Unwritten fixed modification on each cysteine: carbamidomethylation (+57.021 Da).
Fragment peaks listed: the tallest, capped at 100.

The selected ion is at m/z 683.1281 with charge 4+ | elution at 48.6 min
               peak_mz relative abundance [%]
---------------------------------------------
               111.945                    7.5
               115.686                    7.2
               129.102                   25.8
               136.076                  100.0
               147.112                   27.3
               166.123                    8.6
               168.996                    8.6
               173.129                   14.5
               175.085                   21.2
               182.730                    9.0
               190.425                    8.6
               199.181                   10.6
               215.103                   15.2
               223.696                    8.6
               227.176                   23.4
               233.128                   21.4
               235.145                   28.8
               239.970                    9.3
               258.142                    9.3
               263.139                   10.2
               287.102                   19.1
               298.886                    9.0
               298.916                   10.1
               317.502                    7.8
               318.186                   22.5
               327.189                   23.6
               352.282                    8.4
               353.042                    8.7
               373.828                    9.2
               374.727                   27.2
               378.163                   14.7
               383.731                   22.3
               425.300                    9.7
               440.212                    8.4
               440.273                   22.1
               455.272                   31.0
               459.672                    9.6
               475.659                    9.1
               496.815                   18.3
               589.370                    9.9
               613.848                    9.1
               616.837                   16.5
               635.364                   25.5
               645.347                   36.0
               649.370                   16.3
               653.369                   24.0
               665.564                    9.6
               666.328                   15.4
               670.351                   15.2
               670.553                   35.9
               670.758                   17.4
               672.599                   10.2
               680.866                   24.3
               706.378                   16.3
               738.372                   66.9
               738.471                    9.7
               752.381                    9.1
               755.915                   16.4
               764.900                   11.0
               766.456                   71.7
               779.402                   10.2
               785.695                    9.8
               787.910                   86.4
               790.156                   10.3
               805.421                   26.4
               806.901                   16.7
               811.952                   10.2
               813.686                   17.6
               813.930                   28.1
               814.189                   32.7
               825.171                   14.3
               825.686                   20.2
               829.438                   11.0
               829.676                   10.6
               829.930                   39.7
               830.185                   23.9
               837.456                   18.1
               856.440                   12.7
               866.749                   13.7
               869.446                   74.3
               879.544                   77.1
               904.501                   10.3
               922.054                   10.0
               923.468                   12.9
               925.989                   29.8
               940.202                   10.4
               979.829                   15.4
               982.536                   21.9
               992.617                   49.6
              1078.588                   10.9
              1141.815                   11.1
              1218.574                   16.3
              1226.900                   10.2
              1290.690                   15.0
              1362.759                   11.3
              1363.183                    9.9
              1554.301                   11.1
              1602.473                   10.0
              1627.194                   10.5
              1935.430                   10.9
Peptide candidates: {"RIGQPTLLLYVDAGPETM[+15.9949]TQRLLK": "fairly high, 90%"}
PTMs: oxidation on M18; Formula: C121H205N33O36S; Monoisotopic mass: 2728.4946 Da; Precursor mass error: -4.1 ppm; Matched intensity: 54%; Organism: Homo sapiens; Neutral mass: 2728.483 Da; Stretches of unproven order: R1-Q4, P5-T6, P15-L23
Peak annotations:
mz,ion
136.08,imm(Y)
787.91,y14++
879.54,b8
869.45,y15++
766.46,b7
738.37,y13++
992.62,b9
645.35,y11++
455.27,b4
925.99,y16++
235.15,internal YV-CO
147.11,y1
374.73,b7-H2O++
129.10,y1-H2O
635.36,b6-H2O
680.87,y12++
653.37,b6
327.19,b6++
227.18,internal LL
318.19,b6-H2O++
383.73,b7++
440.27,b8++
982.54,y17++
496.82,b9++
616.84,y10++
755.92,y14-CH4SO++
706.38,y13-CH4SO++
215.10,internal VD
378.16,internal YVD
199.18,internal LL-CO
779.40,y14-NH3++
263.14,internal YV

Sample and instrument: Sampled organism(s): Homo sapiens. The peptides come from proteins digested with trypsin. Fragmentation was carried out by HCD.